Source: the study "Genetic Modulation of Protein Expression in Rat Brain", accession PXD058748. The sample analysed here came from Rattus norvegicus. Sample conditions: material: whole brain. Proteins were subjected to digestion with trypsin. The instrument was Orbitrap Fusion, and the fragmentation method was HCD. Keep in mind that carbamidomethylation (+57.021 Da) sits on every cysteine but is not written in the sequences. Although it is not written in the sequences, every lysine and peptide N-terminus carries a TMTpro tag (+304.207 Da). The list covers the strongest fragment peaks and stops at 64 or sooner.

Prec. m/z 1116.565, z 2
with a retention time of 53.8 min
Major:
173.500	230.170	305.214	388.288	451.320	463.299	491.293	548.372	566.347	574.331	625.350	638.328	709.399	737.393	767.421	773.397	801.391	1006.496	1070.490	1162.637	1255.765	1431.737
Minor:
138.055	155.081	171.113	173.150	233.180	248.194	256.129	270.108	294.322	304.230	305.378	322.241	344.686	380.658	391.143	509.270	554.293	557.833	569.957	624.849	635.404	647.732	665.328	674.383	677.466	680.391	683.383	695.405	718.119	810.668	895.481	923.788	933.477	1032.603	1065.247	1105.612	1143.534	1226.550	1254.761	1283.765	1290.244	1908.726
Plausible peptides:
#1 WM[Oxidation]YPGDGPLQSNDK (99%)
Modified residues: oxidation on M2 | Monoisotopic mass: 2231.1178 Da | Intensity explained: 52% | Bonds covered: 10 of 13 | From protein: Rabphilin-3A (Rph3a, P47709) | Residues: 9-22 | Measured neutral mass: 2231.115 Da | Order not shown by the fragments: P4-D6, P8-L9
Annotation:
* 270.108 = int PGD
* 305.214 = intact tag
* 451.320 = y1
* 463.299 = a1
* 491.293 = b1
* 566.347 = y2
* 574.331 = b2-CH4SO
* 638.328 = b2
* 680.391 = y3
* 737.393 = b3-CH4SO
* 767.421 = y4
* 773.397 = a3
* 801.391 = b3
* 895.481 = y5
* 1006.496 = b6-CH4SO
* 1070.490 = b6
* 1105.612 = y7
* 1162.637 = y8
* 1431.737 = y11